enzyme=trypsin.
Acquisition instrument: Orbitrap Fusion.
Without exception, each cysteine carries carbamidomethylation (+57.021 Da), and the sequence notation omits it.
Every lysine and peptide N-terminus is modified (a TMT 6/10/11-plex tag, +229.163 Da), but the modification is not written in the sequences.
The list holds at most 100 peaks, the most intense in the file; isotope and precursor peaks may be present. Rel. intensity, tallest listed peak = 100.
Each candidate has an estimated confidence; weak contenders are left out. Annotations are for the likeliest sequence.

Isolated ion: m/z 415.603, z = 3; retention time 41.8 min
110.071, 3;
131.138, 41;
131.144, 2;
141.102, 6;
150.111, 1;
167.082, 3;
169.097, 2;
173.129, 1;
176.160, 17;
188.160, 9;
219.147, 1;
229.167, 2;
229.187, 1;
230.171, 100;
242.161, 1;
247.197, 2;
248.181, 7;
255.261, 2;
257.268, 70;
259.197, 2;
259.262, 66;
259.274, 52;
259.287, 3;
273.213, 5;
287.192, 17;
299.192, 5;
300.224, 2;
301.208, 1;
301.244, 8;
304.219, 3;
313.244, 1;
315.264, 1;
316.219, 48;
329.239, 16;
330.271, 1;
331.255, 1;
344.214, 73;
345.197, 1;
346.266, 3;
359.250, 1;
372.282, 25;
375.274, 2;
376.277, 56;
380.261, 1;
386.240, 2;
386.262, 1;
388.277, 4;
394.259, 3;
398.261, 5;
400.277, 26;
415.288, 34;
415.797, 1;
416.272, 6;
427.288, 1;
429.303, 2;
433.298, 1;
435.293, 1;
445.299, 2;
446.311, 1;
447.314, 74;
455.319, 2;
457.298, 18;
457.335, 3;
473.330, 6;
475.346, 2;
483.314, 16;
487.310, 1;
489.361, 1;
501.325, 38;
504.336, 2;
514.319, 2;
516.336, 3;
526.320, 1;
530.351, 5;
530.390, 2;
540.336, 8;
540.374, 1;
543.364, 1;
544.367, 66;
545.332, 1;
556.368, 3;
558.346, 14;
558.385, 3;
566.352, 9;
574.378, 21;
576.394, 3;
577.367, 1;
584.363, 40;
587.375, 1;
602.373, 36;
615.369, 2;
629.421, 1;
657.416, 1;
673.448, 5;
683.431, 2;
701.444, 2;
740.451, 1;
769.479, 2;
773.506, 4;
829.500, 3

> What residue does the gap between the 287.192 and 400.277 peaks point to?
Taking the difference yields 113.085, in agreement with leucine or isoleucine (L/I), residue mass 113.084.

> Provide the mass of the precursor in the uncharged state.
1243.787 Da, calculated as (m/z − 1.00728) × 3.

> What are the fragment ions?
y1 +K at 376.277 | y2 +A at 447.314 | y3 +P at 544.367 | b1 +G at 287.192 | b2 +I at 400.277 | b3 +T at 501.325 | b4 +T at 602.373 | b5 +V at 701.444 | y1-NH3 at 359.250 | y2-H2O at 429.303 | b3-H2O at 483.314 | b4-H2O at 584.363 | b5-H2O at 683.431 | a1 at 259.197 | a2 at 372.282 | a3 at 473.330 | a4 at 574.378 | a5 at 673.448 | cleaved tag at 230.171 | reporter at 131.138 | reporter at 131.144

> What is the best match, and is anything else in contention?
GITTVPAK, very high